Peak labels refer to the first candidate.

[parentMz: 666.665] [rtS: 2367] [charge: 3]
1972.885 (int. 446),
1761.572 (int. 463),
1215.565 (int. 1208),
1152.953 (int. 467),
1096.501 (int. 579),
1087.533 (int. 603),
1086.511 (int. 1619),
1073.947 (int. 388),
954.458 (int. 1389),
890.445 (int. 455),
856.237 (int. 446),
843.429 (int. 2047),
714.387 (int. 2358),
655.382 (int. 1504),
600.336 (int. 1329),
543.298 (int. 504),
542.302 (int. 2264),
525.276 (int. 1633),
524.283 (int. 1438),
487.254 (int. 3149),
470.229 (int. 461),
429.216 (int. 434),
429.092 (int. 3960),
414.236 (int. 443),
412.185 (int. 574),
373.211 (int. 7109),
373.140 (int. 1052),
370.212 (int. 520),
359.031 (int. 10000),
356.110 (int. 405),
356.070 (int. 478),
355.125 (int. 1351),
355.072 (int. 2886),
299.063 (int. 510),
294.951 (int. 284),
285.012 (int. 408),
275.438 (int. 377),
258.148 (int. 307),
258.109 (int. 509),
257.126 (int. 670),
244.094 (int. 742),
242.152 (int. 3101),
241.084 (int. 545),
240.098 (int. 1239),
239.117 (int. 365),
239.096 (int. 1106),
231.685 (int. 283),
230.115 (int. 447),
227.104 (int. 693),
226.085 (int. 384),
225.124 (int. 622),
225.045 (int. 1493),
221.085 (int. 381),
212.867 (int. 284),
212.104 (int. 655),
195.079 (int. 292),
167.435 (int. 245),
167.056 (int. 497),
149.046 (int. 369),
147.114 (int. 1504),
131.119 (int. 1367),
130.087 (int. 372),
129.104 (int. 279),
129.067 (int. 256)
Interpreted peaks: y3 = 373.211, y4 = 487.254, b2 = 242.152, y6 = 714.387, b5 = 542.302, y7 = 843.429, b5-17 = 525.276, y9 = 1086.511, y1 = 147.114, b6 = 655.382, b5-18 = 524.283, y8-17 = 954.458, int QED-18 = 355.125, y5 = 600.336, int QE-18 = 240.098, y10 = 1215.565, int QED = 373.140, int DQ = 244.094, int PE = 227.104, int QQ = 257.126, int NP = 212.104, b2-17 = 225.124, b3 = 370.212, int QE = 258.109, y4-17 = 470.229, int QT = 230.115, int QTAL = 414.236, int QQTA = 429.216, y1-17 = 130.087, y2-18 = 258.148, y1-18 = 129.104
Suggested sequence: LQQTALQEDQENINPEK - 99%
Elemental formula: C83H136N24O33
Calculated mass: 1996.9702 Da
Matched intensity: 57%
Protein match: Cyclin-A2 (CCNA2, P20248)
Residues: 21-37

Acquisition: The sample was sourced from Homo sapiens. The fragments were produced by HCD.